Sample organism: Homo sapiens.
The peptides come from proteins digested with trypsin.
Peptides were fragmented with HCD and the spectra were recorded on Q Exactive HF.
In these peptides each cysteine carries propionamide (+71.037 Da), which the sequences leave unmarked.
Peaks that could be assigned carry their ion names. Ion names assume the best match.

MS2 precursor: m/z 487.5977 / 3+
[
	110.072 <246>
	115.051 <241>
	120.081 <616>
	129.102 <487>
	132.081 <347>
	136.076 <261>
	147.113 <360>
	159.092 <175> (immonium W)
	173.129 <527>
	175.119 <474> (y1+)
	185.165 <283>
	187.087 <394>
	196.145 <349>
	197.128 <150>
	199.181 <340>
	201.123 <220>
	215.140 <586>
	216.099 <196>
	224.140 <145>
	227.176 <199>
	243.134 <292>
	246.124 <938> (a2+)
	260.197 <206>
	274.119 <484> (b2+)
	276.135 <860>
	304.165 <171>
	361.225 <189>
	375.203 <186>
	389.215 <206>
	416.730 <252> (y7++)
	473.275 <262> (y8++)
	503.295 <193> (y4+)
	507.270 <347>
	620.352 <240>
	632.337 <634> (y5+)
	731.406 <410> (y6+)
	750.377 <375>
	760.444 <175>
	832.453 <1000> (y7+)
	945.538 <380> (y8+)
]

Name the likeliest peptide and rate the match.
SWEIITVEEAKR
Conf.: 99%

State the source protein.
Nuclear receptor coactivator 7 (NCOA7, Q8NI08), residues 746 to 757.

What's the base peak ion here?
m/z 832.453 corresponds to y7+, i.e. the last 7 residues (TVEEAKR), charge 1+.